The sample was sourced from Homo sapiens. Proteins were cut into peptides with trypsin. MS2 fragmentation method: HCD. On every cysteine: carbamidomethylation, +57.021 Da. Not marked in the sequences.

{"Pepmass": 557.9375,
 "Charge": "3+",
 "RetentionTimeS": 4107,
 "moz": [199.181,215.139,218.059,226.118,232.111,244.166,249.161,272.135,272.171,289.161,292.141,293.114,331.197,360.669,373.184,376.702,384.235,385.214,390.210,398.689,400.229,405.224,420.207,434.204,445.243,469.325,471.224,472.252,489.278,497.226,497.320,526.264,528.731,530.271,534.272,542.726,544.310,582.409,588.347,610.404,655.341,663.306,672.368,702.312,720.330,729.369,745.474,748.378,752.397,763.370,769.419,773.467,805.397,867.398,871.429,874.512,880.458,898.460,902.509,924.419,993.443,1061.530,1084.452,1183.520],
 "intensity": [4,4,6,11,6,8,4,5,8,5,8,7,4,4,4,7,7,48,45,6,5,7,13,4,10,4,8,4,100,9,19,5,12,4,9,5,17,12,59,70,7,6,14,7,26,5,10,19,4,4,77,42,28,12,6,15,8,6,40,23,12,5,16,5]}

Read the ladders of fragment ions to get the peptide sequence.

For the precursor at m/z 557.9375 in charge state 3+, the neutral mass is 1670.791 Da.

y series read C-terminus first; origin at water plus a proton (19.018):
y2 289.161: +270.143 = a gap that may be N + R (this step gives no order)
y3 390.210: +101.049 = T
y4 489.278: +99.068 = V
y5 588.347: +99.069 = V
y6 748.378: +160.031 = C(+57.02)
y7 805.397: +57.019 = G
Whole peptide (MH+) minus the last y ion: 866.40 = an unread stretch

Start at 1.007 (a proton) and follow the b series from the N-terminus:
b 292.141: +291.134 = a gap that may be Q + Y (this step gives no order)
b 405.224: +113.083 = L/I
b 534.272: +129.048 = possibly E
b 663.306: +129.034 = E
b 720.330: +57.024 = G
b 867.398: +147.068 = F
b 924.419: +57.021 = G
b 1084.452: +160.033 = C(+57.02)
b 1183.520: +99.068 = V

Together the steps give [gap 291.134]L[gap 129.048]EGFGCVVT[gap 270.143], with each open stretch written as its mass. Read L as L or I.

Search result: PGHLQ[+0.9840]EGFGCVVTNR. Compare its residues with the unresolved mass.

291.134: PGH, 291.133 by calculation
129.048: Q[+0.9840], 129.043 by calculation
270.143: NR, 270.144 by calculation
Its calculated mass is 1670.783 Da, and the precursor gives 1670.791.

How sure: 99%
What each peak is:
- 218.06: int GC
- 272.14: y2-NH3
- 289.16: y2
- 292.14: b3
- 360.67: b7^2
- 373.18: y3-NH3
- 390.21: y3
- 405.22: b4
- 434.20: b8^2
- 472.25: y4-NH3
- 489.28: y4
- 534.27: b5
- 542.73: b10^2
- 588.35: y5
- 663.31: b6
- 720.33: b7
- 748.38: y6
- 805.40: y7
- 867.40: b8
- 924.42: b9
- 1084.45: b10
- 1183.52: b11